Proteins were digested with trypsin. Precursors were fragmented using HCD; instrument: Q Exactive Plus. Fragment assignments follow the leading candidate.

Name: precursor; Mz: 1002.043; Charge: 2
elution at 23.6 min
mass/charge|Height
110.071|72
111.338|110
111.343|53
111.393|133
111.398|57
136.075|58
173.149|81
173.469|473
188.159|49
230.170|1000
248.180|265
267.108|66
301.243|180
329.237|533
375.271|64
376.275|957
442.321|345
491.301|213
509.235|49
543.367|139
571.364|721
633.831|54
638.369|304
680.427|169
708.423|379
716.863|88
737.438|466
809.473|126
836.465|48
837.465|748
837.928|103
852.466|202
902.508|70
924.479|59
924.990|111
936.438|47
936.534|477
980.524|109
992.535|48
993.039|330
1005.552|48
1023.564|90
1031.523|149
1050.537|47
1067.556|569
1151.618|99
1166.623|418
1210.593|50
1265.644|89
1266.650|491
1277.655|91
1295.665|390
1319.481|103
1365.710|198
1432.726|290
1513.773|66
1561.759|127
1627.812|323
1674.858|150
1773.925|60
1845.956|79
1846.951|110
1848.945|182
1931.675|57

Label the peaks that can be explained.
110.071 -> imm. H, 230.170 -> whole tag, 267.108 -> internal EH, 301.243 -> a1, 329.237 -> b1, 376.275 -> y1, 442.321 -> b2, 491.301 -> y2, 509.235 -> internal LEHE, 543.367 -> a3, 571.364 -> b3, 633.831 -> b9^2, 638.369 -> y3, 680.427 -> a4, 708.423 -> b4, 716.863 -> y10^2, 737.438 -> y4, 809.473 -> a5, 837.465 -> b5, 837.928 -> y12^2, 852.466 -> y5, 936.534 -> b6, 980.524 -> y6, 993.039 -> precursor-18^2, 1005.552 -> b7-18, 1023.564 -> b7, 1050.537 -> y7-17, 1067.556 -> y7, 1151.618 -> b8, 1166.623 -> y8, 1266.650 -> b9, 1277.655 -> y9-18, 1295.665 -> y9, 1365.710 -> b10, 1432.726 -> y10, 1561.759 -> y11, 1627.812 -> b12, 1674.858 -> y12

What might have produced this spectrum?
(tmt)-VLEHEVSQDVFDK(tmt) 0.99

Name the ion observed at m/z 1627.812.
The identity of the m/z 1627.812 peak is b12: the first 12 residues (VLEHEVSQDVFD), charge 1+.

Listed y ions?
y1, y2, y3, y4, y5, y6, y7, y8, y9, y10, y11 and y12.

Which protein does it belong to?
Ste24 endopeptidase (CTHT_0065460, G0SG88, Chaetomium thermophilum), residues 53 to 65.